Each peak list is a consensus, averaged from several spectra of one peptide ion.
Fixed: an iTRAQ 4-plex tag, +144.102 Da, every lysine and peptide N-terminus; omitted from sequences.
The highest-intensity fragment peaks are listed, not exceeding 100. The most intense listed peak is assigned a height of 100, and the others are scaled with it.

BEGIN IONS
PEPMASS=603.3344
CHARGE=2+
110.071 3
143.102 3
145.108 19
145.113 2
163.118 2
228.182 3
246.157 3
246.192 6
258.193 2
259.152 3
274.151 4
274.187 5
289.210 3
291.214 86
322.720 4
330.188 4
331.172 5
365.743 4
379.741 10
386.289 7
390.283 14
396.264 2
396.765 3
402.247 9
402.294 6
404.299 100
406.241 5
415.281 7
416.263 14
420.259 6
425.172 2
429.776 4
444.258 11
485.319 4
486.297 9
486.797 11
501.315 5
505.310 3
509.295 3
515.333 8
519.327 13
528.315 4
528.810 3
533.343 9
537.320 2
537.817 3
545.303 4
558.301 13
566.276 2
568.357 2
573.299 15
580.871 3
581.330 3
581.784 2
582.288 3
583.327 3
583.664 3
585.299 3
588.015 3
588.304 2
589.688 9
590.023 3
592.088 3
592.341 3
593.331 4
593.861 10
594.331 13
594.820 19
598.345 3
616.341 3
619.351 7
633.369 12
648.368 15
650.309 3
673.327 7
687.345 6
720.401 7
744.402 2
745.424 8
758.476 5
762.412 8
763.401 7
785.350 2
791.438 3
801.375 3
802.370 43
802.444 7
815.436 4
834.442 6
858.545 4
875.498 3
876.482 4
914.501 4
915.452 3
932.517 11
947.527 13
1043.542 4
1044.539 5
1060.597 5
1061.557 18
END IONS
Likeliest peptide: EGLENDLK, probability 0.99
Modified residues: only the fixed ones
Molecular formula: C46[13C]6H88N12[15N]2O18
Theoretical neutral mass: 1204.6543 Da
Backbone bonds with an ion: 7 of 7
Marked peaks:
- y1, 291.21
- y2, 404.30
- y3, 519.33
- y4, 633.37
- y5, 762.41
- y6, 875.50
- y7, 932.52
- b1, 274.15
- b2, 331.17
- b3, 444.26
- b4, 573.30
- b5, 687.35
- b6, 802.37
- b7, 915.45
- y1-NH3, 274.19
- y2-H2O, 386.29
- y3-H2O, 501.32
- y4-NH3, 616.34
- y5-H2O, 744.40
- y7-H2O, 914.50
- b6-NH3, 785.35
- a1, 246.16
- a3, 416.26
- a4, 545.30
- prec-H2O++, 594.33
- prec-NH3++, 594.82
- tag ion, 145.11

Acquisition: In terms of species, the sample is from Plasmodium falciparum. Method used for fragmentation: HCD.